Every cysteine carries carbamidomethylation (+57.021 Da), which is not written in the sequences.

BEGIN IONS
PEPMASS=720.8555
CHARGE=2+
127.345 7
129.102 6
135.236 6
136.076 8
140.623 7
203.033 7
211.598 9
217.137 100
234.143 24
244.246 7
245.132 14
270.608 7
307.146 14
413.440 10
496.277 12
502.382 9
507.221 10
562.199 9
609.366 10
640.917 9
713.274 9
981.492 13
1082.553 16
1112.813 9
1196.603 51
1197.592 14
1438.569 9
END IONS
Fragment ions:
y(1)-H2O: 129.102
imm(Y): 136.076
a(2): 217.137
y(2): 234.143
b(2): 245.132
y(4): 496.277
y(5): 609.366
y(8): 981.492
y(9): 1082.553
y(10): 1196.603
Peptide call: MLNTNEELYVSK, probability 0.99
Modifications: none | Calculated monoisotopic mass: 1439.6966 Da | Error: -0.1 ppm | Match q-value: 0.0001 | Organism: Trichoplusia ni | Residues the ladder does not order: M1-L2, N5-E7, Y9-V10, S11-K12

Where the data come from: Species listed for the study: Spodoptera frugiperda and Trichoplusia ni. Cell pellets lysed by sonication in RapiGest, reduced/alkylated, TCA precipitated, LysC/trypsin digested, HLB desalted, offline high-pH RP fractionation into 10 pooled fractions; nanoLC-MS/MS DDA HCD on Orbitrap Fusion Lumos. Sample details: strain: High Five; material: cells; extract: tryptic peptides, high pH reversed-phase prefractionated; method: MaxQuant Andromeda peak list, HCD FTMS. enzyme=trypsin. The software merged each recognised isotope cluster into one peak at charge 1.